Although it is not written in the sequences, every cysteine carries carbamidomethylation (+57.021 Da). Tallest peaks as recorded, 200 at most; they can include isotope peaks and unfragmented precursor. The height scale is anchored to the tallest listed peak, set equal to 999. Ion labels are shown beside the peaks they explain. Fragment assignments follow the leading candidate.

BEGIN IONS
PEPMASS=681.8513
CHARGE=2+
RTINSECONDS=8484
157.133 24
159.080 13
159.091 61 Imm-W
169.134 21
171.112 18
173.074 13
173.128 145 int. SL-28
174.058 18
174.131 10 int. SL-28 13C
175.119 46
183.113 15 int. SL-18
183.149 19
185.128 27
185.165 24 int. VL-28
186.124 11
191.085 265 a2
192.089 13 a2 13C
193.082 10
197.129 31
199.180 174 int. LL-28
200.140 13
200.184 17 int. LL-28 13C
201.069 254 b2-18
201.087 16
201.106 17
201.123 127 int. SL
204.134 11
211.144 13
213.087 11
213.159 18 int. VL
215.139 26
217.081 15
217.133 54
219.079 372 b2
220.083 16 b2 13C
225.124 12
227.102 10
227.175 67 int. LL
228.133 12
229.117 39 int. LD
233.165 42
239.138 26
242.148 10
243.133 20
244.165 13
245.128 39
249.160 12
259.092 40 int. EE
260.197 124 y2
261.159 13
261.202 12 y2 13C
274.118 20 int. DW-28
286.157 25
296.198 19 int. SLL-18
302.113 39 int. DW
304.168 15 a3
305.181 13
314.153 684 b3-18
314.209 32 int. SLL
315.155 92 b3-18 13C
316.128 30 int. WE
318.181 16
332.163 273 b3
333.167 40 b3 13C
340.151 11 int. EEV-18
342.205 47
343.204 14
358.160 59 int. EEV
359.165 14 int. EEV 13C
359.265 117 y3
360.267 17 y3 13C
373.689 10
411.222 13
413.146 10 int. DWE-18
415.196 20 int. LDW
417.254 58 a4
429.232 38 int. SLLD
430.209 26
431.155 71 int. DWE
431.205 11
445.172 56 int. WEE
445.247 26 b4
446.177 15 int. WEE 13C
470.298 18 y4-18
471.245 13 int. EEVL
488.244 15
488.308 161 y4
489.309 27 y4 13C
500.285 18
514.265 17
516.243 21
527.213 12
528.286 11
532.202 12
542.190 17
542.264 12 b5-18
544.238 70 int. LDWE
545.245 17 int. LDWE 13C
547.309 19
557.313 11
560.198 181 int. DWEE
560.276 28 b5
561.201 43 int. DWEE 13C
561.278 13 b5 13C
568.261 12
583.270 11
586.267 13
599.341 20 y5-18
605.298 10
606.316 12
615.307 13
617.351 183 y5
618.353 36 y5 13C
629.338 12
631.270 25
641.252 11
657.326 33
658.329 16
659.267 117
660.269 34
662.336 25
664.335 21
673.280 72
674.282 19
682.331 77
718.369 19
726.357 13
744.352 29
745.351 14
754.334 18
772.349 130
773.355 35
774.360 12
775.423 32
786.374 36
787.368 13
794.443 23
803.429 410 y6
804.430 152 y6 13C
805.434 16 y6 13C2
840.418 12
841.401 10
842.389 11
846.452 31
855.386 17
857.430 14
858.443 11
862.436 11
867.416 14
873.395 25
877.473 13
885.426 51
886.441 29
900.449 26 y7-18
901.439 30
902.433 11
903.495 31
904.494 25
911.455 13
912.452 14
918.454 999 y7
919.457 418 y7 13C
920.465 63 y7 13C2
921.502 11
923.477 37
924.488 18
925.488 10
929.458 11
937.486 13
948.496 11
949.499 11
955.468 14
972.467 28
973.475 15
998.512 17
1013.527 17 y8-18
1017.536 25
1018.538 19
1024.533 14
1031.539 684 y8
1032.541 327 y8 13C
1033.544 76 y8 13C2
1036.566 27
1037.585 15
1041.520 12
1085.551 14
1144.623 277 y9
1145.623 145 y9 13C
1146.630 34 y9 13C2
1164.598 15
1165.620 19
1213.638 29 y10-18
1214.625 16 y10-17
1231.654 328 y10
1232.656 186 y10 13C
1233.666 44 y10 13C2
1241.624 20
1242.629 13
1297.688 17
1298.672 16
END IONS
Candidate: MSLLDWEEVLK
How sure: near certain
Modified residues: none | Theoretical neutral mass: 1361.6901 Da | Precursor error: -1.5 ppm | Intensity explained: 76% | Bond coverage: 9 of 10 | Protein match: 3-oxoacyl-[acyl-carrier-protein] reductase FabG (fabG, O67610) | Position in protein: 104-114 | Species: Aquifex aeolicus | Observed mass: 1361.688 Da | Residues the ladder does not order: L10-K11

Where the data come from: The sample comes from Aquifex aeolicus. Conditions of this sample: strain: VF5; material: cells; medium: SME mineral medium with thiosulfate under H2/CO2; time: late exponential phase; extract: total protein extract (5% SDS), S-Trap digestion. Protease used: trypsin. Instrument: Q Exactive; fragmentation: HCD.